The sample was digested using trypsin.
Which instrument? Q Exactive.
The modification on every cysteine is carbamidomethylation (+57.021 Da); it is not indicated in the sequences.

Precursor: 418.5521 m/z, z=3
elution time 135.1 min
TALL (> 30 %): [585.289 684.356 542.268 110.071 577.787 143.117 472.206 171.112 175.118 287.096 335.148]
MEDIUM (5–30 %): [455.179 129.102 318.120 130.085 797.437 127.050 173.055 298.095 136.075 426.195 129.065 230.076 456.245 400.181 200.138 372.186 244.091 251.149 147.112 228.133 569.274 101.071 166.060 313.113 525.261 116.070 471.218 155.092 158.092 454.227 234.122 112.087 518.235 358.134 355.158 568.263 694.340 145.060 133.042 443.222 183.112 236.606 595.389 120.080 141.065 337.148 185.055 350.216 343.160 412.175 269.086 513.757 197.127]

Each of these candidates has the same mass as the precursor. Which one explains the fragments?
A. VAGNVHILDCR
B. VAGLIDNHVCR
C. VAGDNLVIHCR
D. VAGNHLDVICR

The answer is C, VAGDNLVIHCR. How many b and y ions match? 7 for A, 8 for B, 14 for C and 7 for D.

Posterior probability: 99%
Fragment assignments: y4+ (585.289), y5+ (684.356), y9++ (542.268), immonium H (110.071), y10++ (577.787), a2+ (143.117), y3+ (472.206), b2+ (171.112), y1+ (175.118), GDN internal (287.096), y2+ (335.148), y3-NH3+ (455.179), y2-NH3+ (318.120), y6+ (797.437), GD internal (173.055), HC internal (298.095), AG internal (129.065), DN internal (230.076), y7++ (456.245), GDNL internal (400.181), a3+ (200.138), AGD internal (244.091), IH internal (251.149), b3+ (228.133), y10-NH3++ (569.274), AG-CO internal (101.071), y1-NH3+ (158.092), immonium R-NH3 (112.087), AGDN internal (358.134), y4-NH3+ (568.263), GD-CO internal (145.060), immonium C(cam) (133.042), y3++ (236.606), VIH internal (350.216), b4+ (343.160), y8++ (513.757)